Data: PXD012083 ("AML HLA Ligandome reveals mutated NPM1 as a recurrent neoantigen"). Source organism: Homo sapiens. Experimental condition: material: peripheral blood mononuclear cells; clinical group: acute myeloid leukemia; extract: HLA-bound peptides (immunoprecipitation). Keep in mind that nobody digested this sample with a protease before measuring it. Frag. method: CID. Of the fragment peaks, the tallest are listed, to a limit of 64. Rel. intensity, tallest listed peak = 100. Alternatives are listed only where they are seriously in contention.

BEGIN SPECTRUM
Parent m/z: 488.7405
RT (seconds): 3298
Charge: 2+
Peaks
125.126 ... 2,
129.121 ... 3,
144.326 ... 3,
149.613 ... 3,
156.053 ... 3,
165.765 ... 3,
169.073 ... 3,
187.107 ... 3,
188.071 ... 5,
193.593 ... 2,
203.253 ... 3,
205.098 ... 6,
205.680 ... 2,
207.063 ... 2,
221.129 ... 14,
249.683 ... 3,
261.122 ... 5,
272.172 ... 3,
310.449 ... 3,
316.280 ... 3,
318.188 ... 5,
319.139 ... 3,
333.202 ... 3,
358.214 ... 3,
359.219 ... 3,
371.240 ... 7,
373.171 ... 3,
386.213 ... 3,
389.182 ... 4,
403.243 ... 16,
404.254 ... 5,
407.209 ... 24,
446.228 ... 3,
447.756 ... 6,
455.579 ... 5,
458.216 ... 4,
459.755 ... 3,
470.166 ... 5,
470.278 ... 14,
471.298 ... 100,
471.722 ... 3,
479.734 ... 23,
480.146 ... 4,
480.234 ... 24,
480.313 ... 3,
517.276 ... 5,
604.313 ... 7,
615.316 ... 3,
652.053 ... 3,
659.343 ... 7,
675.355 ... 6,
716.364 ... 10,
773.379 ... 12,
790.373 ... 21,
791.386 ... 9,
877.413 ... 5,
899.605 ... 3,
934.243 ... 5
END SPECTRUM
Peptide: VSDASKPSW
Match confidence: almost certain
PTMs: none
Precursor mass error: +0.3 ppm
Share of listed intensity explained: 24%
Cleavages seen: 7 of 8
From protein: tRNA (guanine(10)-N(2))-methyltransferase TRMT11 (TRMT11, Q7Z4G4)
Residues: 288-296
Observed mass: 975.466 Da
Labelled peaks: 205.10 [y1 +W], 389.18 [y3 +PS], 517.28 [y4 +K], 604.31 [y5 +S], 675.36 [y6 +A], 790.37 [y7 +D], 877.41 [y8 +S], 187.11 [b2 +VS], 373.17 [b4 +DA], 479.73 [precursor-H2O++], 480.23 [precursor-NH3++]